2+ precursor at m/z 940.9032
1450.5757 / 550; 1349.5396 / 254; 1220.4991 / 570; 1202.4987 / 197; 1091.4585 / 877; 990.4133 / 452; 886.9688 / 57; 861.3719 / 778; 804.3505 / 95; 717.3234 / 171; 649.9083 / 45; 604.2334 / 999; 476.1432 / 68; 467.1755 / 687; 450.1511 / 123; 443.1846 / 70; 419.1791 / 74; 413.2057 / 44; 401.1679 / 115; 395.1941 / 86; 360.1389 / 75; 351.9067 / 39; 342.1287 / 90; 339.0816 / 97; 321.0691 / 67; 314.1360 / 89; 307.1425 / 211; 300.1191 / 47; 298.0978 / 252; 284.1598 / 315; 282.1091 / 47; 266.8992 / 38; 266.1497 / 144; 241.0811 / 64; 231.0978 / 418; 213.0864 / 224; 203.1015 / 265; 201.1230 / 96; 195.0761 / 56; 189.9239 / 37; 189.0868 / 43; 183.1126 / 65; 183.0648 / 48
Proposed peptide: ISTETEETEGSLHC(+57.02)C(+57.02)K, probability 0.99
Mods: carbamidomethylation on C14 and carbamidomethylation on C15; Theoretical neutral mass: 1879.7928 Da; Bond coverage: 12 of 15; Species: Homo sapiens
Annotation:
mz,ion
183.1126,b2-H2O
189.0868,int ST
201.1230,b2
203.1015,int TE-CO
213.0864,int TE-H2O
231.0978,int TE
284.1598,b3-H2O
298.0978,int HC(+57.02)
307.1425,y2
321.0691,int C(+57.02)C(+57.02)
342.1287,int ETE-H2O
360.1389,int ETE
413.2057,b4-H2O
419.1791,int STET
450.1511,y3-NH3
467.1755,y3
604.2334,y4
717.3234,y5
804.3505,y6
861.3719,y7
990.4133,y8
1091.4585,y9
1202.4987,y10-H2O
1220.4991,y10
1349.5396,y11
1450.5757,y12

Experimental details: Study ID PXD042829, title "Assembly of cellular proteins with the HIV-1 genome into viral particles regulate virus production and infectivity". The sample originates from Homo sapiens. Sample details: strain: SupT1; material: Flag immunoprecipitate from cell lysate. The protease used was trypsin. Instrument for these spectra: Q Exactive. Fragment m/z values are singly charged equivalents where a charge could be assigned, and as recorded otherwise.